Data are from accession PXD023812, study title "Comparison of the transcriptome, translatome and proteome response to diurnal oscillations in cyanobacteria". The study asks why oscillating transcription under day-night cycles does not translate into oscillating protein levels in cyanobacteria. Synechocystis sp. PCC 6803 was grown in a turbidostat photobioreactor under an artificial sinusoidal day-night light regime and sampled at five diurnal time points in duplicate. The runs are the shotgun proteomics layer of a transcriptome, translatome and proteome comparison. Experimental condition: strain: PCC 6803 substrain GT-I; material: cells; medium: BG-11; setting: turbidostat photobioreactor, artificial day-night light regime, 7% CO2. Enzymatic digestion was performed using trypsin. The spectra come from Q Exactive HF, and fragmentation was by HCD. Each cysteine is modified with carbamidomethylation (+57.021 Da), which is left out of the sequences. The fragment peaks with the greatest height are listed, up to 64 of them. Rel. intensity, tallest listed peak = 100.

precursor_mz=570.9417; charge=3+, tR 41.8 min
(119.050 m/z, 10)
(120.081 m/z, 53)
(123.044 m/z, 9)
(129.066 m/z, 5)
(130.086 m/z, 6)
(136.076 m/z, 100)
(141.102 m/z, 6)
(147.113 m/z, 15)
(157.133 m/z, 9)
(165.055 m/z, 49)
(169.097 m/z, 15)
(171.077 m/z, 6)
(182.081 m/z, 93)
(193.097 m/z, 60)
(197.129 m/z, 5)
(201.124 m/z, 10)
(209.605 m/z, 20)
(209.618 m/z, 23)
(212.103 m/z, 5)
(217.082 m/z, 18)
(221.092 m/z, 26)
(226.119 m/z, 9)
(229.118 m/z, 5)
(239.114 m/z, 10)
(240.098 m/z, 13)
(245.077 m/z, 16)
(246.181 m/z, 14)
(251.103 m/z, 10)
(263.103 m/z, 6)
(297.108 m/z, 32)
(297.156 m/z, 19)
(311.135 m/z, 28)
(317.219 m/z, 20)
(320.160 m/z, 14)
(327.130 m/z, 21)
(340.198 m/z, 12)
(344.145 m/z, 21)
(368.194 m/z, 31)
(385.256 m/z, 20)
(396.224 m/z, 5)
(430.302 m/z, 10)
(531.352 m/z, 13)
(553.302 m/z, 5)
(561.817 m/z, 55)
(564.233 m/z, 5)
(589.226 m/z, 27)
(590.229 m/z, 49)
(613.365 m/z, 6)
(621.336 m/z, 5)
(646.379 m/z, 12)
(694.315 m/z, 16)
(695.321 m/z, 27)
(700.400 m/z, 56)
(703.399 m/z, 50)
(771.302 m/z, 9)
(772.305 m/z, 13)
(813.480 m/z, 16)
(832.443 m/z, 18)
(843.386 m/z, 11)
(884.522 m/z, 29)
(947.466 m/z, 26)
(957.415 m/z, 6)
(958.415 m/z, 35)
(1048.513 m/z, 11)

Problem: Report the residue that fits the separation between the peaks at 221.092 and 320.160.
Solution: They sit 99.068 apart, and that matches valine (V) (residue mass 99.068).

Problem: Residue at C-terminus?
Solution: K (lysine).

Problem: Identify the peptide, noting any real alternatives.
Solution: GYVEDVTDEGDTLAVK
Est. probability: 99%
Other candidates: nothing close

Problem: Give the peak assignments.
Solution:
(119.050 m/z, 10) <?>
(120.081 m/z, 53) <?>
(123.044 m/z, 9) <?>
(129.066 m/z, 5) <?>
(130.086 m/z, 6) <y1-NH3>
(136.076 m/z, 100) <Imm-Y>
(141.102 m/z, 6) <?>
(147.113 m/z, 15) <y1>
(157.133 m/z, 9) <?>
(165.055 m/z, 49) <?>
(169.097 m/z, 15) <?>
(171.077 m/z, 6) <?>
(182.081 m/z, 93) <?>
(193.097 m/z, 60) <a2>
(197.129 m/z, 5) <?>
(201.124 m/z, 10) <?>
(209.605 m/z, 20) <?>
(209.618 m/z, 23) <?>
(212.103 m/z, 5) <?>
(217.082 m/z, 18) <?>
(221.092 m/z, 26) <b2>
(226.119 m/z, 9) <?>
(229.118 m/z, 5) <?>
(239.114 m/z, 10) <?>
(240.098 m/z, 13) <?>
(245.077 m/z, 16) <?>
(246.181 m/z, 14) <y2>
(251.103 m/z, 10) <?>
(263.103 m/z, 6) <?>
(297.108 m/z, 32) <?>
(297.156 m/z, 19) <?>
(311.135 m/z, 28) <?>
(317.219 m/z, 20) <y3>
(320.160 m/z, 14) <b3>
(327.130 m/z, 21) <?>
(340.198 m/z, 12) <?>
(344.145 m/z, 21) <internal-VED>
(368.194 m/z, 31) <?>
(385.256 m/z, 20) <?>
(396.224 m/z, 5) <?>
(430.302 m/z, 10) <y4>
(531.352 m/z, 13) <y5>
(553.302 m/z, 5) <?>
(561.817 m/z, 55) <?>
(564.233 m/z, 5) <b5>
(589.226 m/z, 27) <?>
(590.229 m/z, 49) <?>
(613.365 m/z, 6) <?>
(621.336 m/z, 5) <?>
(646.379 m/z, 12) <y6>
(694.315 m/z, 16) <?>
(695.321 m/z, 27) <?>
(700.400 m/z, 56) <?>
(703.399 m/z, 50) <y7>
(771.302 m/z, 9) <?>
(772.305 m/z, 13) <?>
(813.480 m/z, 16) <?>
(832.443 m/z, 18) <y8>
(843.386 m/z, 11) <?>
(884.522 m/z, 29) <?>
(947.466 m/z, 26) <y9>
(957.415 m/z, 6) <?>
(958.415 m/z, 35) <?>
(1048.513 m/z, 11) <y10>

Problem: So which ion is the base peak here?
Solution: It is Imm-Y at m/z 136.076: the immonium ion of tyrosine.

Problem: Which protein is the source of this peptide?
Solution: Slr0600 protein (slr0600, P74746), residues 90 to 105.